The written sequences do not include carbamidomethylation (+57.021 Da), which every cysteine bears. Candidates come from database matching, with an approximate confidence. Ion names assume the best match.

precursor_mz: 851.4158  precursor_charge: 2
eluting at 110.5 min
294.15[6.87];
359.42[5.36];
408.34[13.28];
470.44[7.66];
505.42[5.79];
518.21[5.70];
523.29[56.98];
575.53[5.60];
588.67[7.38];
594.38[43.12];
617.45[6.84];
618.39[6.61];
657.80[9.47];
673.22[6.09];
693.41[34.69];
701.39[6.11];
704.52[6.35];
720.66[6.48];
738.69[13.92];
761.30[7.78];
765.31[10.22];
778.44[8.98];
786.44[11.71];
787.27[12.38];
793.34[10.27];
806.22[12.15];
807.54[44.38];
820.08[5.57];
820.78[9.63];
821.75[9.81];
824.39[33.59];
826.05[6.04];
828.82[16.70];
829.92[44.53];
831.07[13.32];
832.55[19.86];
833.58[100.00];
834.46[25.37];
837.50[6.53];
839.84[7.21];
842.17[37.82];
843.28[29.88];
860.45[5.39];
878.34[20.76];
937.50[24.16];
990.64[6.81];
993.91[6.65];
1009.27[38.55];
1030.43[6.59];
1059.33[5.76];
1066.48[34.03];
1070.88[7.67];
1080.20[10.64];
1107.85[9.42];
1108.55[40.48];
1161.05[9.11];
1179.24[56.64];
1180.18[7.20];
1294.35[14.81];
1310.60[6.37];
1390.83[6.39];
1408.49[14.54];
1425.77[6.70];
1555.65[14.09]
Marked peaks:
| m/z | ion |
|---|---|
| 294.15 | y(2) |
| 408.34 | y(3) |
| 594.38 | y(5) |
| 693.41 | y(6) |
| 824.39 | y(7) |
| 937.50 | y(8) |
| 1066.48 | y(9) |
| 1310.60 | y(11) |
| 1425.77 | y(12) |
| 765.31 | b(6) |
| 878.34 | b(7) |
| 1009.27 | b(8) |
| 1108.55 | b(9) |
| 1294.35 | b(11) |
| 1408.49 | b(12) |
| 1555.65 | b(13) |
| 806.22 | y(7)-H2O |
| 860.45 | b(7)-H2O |
| 523.29 | y(4) or b(4) |
| 1179.24 | y(10) or b(10) |
| 842.17 | precursor-H2O++ |
What it could be:
- IYDMIELMVADNFK [99%]
PTMs: none
Molecular formula: C77H120N16O23S2
Precursor error: +1.0 ppm
Intensity explained: 48%
Backbone bonds with an ion: 10 of 13
Taxon: Saccharomyces cerevisiae
Measured neutral mass: 1700.817 Da

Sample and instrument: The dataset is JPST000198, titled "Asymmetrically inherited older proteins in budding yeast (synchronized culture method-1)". Organism(s): Saccharomyces cerevisiae. The sample: material: daughter cells; treatment: alpha-factor synchronization; time: one cell cycle after G1 release; fraction: fraction 2. Protease: trypsin. The data come from LTQ Orbitrap. Low-resolution MS/MS; allow 0.5 m/z on fragment masses.